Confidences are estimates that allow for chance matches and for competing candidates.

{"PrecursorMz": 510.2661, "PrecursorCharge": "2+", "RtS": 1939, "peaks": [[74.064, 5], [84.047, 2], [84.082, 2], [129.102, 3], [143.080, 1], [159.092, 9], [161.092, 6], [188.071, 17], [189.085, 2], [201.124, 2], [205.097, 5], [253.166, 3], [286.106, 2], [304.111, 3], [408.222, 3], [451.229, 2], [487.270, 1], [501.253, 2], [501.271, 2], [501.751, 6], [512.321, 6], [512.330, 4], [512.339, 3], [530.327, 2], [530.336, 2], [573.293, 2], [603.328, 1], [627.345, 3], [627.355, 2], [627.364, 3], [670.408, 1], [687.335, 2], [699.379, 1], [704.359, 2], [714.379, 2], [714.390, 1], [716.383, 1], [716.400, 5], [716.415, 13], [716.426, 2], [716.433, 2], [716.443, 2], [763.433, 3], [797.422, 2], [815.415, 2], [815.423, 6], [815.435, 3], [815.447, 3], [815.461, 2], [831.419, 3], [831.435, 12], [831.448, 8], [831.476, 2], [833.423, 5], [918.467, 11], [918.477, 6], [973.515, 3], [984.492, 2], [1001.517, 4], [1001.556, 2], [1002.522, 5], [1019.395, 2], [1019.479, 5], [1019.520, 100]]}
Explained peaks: 205.097 -> y1 +W, 603.328 -> y4 +RNK, 716.415 -> y5 +L, 831.448 -> y6 +D, 918.477 -> y7 +S, 189.085 -> b2 +TS, 304.111 -> b3 +D, 573.293 -> b5 +LR, 687.335 -> b6 +N, 815.435 -> b7 +K, 408.222 -> b7(2+), 699.379 -> y5-17, 451.229 -> y7-17(2+), 286.106 -> b3-18, 797.422 -> b7-18, 161.092 -> a2, 501.253 -> p-18(2+), 501.751 -> p-17(2+), 1019.520 -> p, 512.330 -> internal LRNK, 159.092 -> imm. W
Proposed peptide: TSDLRNKW (prob. 0.99)
Mods: none
Calculated mass: 1018.5196 Da
Mass error: -1.9 ppm
From protein: Piezo-type mechanosensitive ion channel component 2 (PIEZO2, Q9H5I5)
Taxon: Homo sapiens
Observed mass: 1018.518 Da

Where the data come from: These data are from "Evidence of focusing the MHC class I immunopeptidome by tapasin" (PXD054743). Organism of origin: Homo sapiens. The sample: strain: LCL 721.220; material: B-lymphoblast cell line; genotype: HLA-B*44:02 with tapasin; extract: MHC class I immunoaffinity purified peptides, acid eluted; fraction: 2. No enzymatic digestion preceded the measurement of these peptides. Measured on TripleTOF 5600.